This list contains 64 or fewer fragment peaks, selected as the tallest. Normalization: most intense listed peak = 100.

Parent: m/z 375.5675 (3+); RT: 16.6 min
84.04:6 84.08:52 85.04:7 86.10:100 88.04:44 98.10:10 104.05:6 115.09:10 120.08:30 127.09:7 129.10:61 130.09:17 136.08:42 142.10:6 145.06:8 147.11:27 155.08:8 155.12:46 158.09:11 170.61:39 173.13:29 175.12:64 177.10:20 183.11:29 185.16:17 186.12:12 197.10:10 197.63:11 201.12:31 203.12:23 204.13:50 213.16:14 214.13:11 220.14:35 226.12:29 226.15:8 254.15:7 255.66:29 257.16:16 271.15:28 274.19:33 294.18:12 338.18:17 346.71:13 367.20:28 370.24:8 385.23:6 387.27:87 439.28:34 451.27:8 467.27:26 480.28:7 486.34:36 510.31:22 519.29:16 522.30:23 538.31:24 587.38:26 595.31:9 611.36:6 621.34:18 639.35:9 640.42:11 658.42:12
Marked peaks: 175.12 y1, 274.19 y2, 387.27 y3, 486.34 y4, 587.38 y5, 658.42 y6, 214.13 b2, 271.15 b3, 467.27 b5, 538.31 b6, 639.35 b7, 158.09 y1-NH3, 257.16 y2-NH3, 370.24 y3-NH3, 197.10 b2-NH3, 621.34 b7-H2O, 439.28 a5, 510.31 a6, 611.36 a7, 254.15 internal GPV, 86.10 L/I immonium
Call: GRGPVATVLVR
Confidence: 99%
Formula: C49H89N17O13 | Error: -1.7 ppm | Share of listed intensity explained: 39% | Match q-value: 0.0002 | Residues whose order the peaks leave open: G1-R2, P4-V5

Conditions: The protease used was trypsin. Peptide fragmentation: HCD.